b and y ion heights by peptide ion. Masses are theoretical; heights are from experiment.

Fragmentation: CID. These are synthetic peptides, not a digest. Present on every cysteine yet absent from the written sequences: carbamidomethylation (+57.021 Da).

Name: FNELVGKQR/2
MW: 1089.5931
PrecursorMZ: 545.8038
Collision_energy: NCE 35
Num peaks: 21
175.119 7 y1
244.651 13 y4^2
262.119 29 b2
294.185 2 y5^2
303.178 18 y2
350.727 3 y6^2
391.161 28 b3
415.248 24 y7^2
431.272 9 y3
458.748 9 b8^2
472.270 24 y8^2
488.294 100 y4
504.245 20 b4
587.362 68 y5
603.314 7 b5
660.335 2 b6
700.446 40 y6
788.430 2 b7
829.489 29 y7
916.489 6 b8
943.532 1 y8

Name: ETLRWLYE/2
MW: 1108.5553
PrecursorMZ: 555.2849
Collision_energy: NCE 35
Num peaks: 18
231.098 5 b2
311.124 100 y2
343.685 1 b5^2
344.182 3 b3
383.698 1 y5^2
400.227 4 b6^2
424.208 17 y3
440.240 12 y6^2
481.758 39 b7^2
490.764 12 y7^2
500.283 14 b4
610.287 10 y4
686.362 8 b5
766.388 13 y5
799.446 68 b6
879.472 6 y6
962.509 47 b7
980.520 1 y7

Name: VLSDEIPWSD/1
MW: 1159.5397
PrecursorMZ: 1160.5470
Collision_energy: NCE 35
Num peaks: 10
407.156 1 y3
504.209 100 y4
544.261 7 b5
617.293 5 y5
657.345 33 b6
746.336 1 y6
754.398 2 b7
940.477 18 b8
948.395 4 y8
1027.510 30 b9

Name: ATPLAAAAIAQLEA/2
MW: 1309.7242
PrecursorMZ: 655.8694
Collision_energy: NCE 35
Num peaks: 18
219.098 4 y2
332.182 10 y3
383.229 10 b4
454.266 20 b5
460.240 14 y4
525.303 76 b6
531.277 82 y5
596.340 51 b7
644.361 35 y6
667.377 24 b8
715.398 37 y7
780.461 100 b9
786.436 41 y8
851.499 31 b10
857.473 18 y9
928.510 16 y10
979.557 20 b11
1092.641 20 b12

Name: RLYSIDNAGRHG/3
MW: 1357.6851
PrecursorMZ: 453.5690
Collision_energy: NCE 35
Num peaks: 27
185.103 5 y3^2
213.098 8 y2
213.614 2 y4^2
249.133 25 y5^2
260.648 27 b4^2
270.192 5 b2
306.154 62 y6^2
317.190 5 b5^2
363.668 38 y7^2
369.199 10 y3
374.703 10 b6^2
420.210 22 y8^2
426.221 100 y4
431.725 18 b7^2
433.256 30 b3
463.726 2 y9^2
467.243 18 b8^2
497.258 35 y5
520.288 55 b4
573.804 22 b10^2
601.799 18 y11^2
611.301 30 y6
633.372 40 b5
642.334 5 b11^2
726.328 25 y7
748.399 48 b6
862.442 18 b7

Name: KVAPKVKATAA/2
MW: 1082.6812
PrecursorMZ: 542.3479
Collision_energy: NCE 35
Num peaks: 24
228.171 12 b2
231.140 3 y5^2
262.140 3 y3
280.674 16 y6^2
299.208 20 b3
333.177 5 y4
344.721 5 y7^2
393.248 16 y8^2
396.261 6 b4
411.782 11 b8^2
428.766 64 y9^2
461.272 22 y5
462.305 55 b9^2
478.300 100 y10^2
497.824 92 b10^2
524.355 80 b5
560.340 25 y6
623.424 6 b6
688.435 14 y7
751.519 14 b7
785.488 83 y8
822.556 17 b8
856.525 77 y9
955.594 30 y10

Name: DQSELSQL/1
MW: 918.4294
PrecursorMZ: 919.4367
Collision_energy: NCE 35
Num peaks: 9
331.125 2 b3
347.193 2 y3
460.277 23 y4
573.251 59 b5
589.319 7 y5
660.284 52 b6
676.351 20 y6
788.342 100 b7
804.410 3 y7

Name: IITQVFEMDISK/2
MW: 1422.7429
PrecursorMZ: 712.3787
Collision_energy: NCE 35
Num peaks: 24
227.175 9 b2
234.145 6 y2
328.223 6 b3
347.229 6 y3
456.282 5 b4
462.256 17 y4
484.742 4 y8^2
548.771 4 y9^2
555.350 37 b5
593.296 15 y5
599.295 71 y10^2
655.837 9 y11^2
702.419 51 b6
722.339 23 y6
831.461 9 b7
869.407 100 y7
962.502 13 b8
968.476 35 y8
1077.529 7 b9
1096.534 20 y9
1190.613 11 b10
1197.582 74 y10
1277.645 6 b11
1310.666 2 y11